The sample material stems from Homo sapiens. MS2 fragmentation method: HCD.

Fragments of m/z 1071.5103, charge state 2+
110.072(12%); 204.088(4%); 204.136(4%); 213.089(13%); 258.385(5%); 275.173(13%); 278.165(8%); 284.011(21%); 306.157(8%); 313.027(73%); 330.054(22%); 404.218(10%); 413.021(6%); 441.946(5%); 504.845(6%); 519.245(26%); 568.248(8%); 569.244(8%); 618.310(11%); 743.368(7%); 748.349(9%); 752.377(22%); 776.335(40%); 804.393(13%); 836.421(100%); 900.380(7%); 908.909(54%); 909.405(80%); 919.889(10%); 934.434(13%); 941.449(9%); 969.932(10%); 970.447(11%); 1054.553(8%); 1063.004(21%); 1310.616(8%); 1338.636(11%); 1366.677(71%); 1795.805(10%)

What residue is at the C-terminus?
The residue is lysine (K).

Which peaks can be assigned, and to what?
110.07 immonium H, 204.14 y2, 213.09 int. PD, 275.17 y3, 306.16 int. PAH, 404.22 y4, 519.25 y5, 568.25 b5, 618.31 y6, 743.37 y13-H2O++, 748.35 a7, 752.38 y13++, 776.34 b7, 804.39 y7, 836.42 y15++, 934.43 b16++, 941.45 y8, 969.93 b17++, 1054.55 y9, 1063.00 prec-NH3++, 1338.64 b12, 1366.68 y12

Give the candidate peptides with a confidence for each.
[-17.0265]-QFPDPAHPNTLHWVDEAGK
How sure: very strong, 99%

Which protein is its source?
Transferrin receptor protein 2 (TFR2, Q9UP52), residues 201 to 219.

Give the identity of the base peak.
Assignment for m/z 836.421: y15++, i.e. the last 15 residues (PAHPNTLHWVDEAGK), charge 2+.

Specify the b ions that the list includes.
b5, b7, b12, b16 and b17.

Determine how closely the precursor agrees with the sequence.
Expected m/z 1071.5056; deviation +4.4 ppm.